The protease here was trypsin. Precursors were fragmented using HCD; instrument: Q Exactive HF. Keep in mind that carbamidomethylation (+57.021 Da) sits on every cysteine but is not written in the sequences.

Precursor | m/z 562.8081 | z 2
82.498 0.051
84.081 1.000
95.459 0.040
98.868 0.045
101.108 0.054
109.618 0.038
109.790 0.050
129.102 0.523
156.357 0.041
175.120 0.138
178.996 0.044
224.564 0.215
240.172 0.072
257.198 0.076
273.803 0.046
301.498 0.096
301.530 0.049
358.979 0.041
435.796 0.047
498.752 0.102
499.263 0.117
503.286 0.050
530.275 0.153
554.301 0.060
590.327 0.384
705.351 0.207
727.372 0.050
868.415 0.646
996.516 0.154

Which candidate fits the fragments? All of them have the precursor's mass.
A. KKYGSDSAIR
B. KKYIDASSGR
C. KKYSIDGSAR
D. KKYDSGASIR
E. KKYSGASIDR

Chosen: D (KKYDSGASIR). The counts of b and y ions that match are 6 for A, 6 for B, 6 for C, 8 for D and 6 for E.

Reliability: 0.99
Marked peaks: {"K-NH3 immonium": 84.081, "a1": 101.108, "y1": 175.120, "b2-NH3": 240.172, "b2": 257.198, "y9²⁺": 498.752, "y5": 503.286, "p-NH3²⁺": 554.301, "y6": 590.327, "y7": 705.351, "y8": 868.415, "y9": 996.516}